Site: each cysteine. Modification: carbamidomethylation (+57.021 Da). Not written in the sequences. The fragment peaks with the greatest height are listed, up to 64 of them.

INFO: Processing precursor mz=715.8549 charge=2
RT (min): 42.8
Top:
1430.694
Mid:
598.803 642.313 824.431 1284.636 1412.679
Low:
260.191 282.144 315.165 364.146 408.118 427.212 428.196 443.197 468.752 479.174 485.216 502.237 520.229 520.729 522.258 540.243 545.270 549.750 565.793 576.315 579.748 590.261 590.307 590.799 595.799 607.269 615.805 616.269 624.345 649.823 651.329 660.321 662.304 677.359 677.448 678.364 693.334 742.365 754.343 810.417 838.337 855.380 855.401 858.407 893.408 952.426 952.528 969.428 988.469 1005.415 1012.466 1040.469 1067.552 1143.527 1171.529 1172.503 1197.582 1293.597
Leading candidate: FSEDKFTNAMIK
Est. probability: 0.99
Monoisotopic mass: 1429.6912 Da | Error: +2.9 ppm | Bond coverage: 10 of 11 | Residues whose order the peaks leave open: I11-K12
Peak identities:
364.146: b3
428.196: b7 2+
479.174: b4
485.216: b8 2+
520.729: b9 2+
576.315: y5
598.803: y10 2+
607.269: b5
642.313: y11 2+
677.359: y6
754.343: b6
824.431: y7
855.380: b7
952.528: y8
969.428: b8
1012.466: a9
1040.469: b9
1067.552: y9
1171.529: b10
1430.694: parent

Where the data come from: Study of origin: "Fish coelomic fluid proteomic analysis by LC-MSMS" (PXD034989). Whole fluids stacked on NuPAGE gel and in-gel trypsin digested; HPLC fractions digested in solution. nanoLC on Aurora C18 column with 120 min (fluids) or 40 min (fractions) gradient, timsTOF Pro PASEF DDA. Proteolytic enzyme: trypsin. What were the spectra measured on? timsTOF Pro.